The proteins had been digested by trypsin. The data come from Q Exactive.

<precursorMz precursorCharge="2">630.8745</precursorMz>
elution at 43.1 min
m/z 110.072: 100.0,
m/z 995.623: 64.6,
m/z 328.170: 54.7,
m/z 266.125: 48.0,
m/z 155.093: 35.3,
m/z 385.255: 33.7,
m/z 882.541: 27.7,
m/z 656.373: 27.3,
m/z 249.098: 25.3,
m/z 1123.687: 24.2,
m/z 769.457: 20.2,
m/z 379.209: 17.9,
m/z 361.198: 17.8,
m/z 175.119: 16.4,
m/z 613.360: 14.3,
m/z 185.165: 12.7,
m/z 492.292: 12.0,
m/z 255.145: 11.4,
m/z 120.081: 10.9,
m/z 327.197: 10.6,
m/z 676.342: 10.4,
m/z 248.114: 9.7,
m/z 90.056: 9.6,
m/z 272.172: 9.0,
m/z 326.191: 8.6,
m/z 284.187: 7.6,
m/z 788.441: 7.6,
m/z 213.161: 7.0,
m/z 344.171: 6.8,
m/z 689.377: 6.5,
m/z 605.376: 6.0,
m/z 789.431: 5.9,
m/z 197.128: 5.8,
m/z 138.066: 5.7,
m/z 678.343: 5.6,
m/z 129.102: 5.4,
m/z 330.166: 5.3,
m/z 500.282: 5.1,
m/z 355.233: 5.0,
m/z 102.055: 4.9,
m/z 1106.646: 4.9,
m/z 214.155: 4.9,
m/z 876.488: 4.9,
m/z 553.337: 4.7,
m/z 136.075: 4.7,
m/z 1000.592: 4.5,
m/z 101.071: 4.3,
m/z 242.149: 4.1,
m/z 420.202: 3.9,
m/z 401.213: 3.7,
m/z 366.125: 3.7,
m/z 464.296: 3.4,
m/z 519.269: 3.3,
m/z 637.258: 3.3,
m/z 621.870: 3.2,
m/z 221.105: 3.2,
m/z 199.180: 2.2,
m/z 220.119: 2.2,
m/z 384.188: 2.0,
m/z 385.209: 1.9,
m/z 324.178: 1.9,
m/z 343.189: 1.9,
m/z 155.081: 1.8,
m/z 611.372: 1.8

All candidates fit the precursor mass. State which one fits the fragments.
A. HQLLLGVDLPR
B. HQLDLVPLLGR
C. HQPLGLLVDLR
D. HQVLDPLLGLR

Answer: A (HQLLLGVDLPR). b and y ions matched: 14 for A, 6 for B, 4 for C and 4 for D.

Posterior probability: 99%
Matched peaks:
Q immonium 101.071
H immonium 110.072
y1 175.119
int(QL-CO) 214.155
int(QL) 242.149
b2-H2O 248.114
b2-NH3 249.098
y2-NH3 255.145
b2 266.125
y2 272.172
int(QLL) 355.233
b3-H2O 361.198
b3 379.209
int(LGVD) 385.209
y3 385.255
a4 464.296
b4 492.292
y4 500.282
y10-H2O++ 553.337
b5 605.376
precursor-H2O++ 621.870
y6 656.373
y7 769.457
b8 876.488
y8 882.541
y9 995.623
y10 1123.687